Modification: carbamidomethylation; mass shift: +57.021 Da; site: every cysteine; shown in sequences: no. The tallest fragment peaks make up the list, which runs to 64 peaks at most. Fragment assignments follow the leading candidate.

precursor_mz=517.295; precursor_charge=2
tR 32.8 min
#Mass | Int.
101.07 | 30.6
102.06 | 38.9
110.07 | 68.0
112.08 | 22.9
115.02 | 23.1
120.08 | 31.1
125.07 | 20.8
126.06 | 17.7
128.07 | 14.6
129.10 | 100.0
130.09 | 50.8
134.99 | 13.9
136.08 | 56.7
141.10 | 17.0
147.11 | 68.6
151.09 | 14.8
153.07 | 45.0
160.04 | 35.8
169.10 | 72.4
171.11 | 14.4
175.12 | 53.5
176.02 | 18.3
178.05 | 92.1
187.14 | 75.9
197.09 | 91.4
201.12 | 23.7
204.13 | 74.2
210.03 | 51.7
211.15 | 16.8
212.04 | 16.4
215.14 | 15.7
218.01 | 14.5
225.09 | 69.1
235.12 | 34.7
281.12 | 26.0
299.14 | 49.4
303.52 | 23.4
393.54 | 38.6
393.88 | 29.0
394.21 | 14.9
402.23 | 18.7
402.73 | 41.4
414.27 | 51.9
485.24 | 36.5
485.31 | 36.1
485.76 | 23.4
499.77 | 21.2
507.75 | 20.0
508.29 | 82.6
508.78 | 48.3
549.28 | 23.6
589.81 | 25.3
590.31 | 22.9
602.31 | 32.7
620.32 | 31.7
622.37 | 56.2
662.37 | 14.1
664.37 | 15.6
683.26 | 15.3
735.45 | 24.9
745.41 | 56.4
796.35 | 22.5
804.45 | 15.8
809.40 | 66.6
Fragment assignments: [(147.11, "y1+"), (204.13, "y2+"), (414.27, "y4+"), (485.31, "y5+"), (622.37, "y6+"), (735.45, "y7+"), (299.14, "b3+"), (549.28, "b5+"), (620.32, "b6+"), (129.10, "y1-H2O+"), (130.09, "y1-NH3+"), (153.07, "b2-H2O+"), (281.12, "b3-H2O+"), (394.21, "b4-H2O+"), (602.31, "b6-H2O+"), (508.29, "precursor-H2O++"), (508.78, "precursor-NH3++"), (101.07, "imm(Q)"), (110.07, "imm(H)")]
Matches:
  (ac)-AGQIHAPIGK - 75%
  something unlisted - 25%
Measured neutral mass: 1032.575 Da

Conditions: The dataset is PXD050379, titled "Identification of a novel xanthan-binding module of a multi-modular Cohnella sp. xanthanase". Material from Cohnella sp. was analysed. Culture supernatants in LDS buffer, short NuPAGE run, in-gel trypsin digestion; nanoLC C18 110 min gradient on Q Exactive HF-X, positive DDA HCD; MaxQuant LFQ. The sample: strain: 56 VKM B-36720; genome: JAZDQE000000000; material: culture supernatant (secretome); extract: in-gel tryptic digest. Proteins were digested with trypsin. Fragmentation technique: HCD.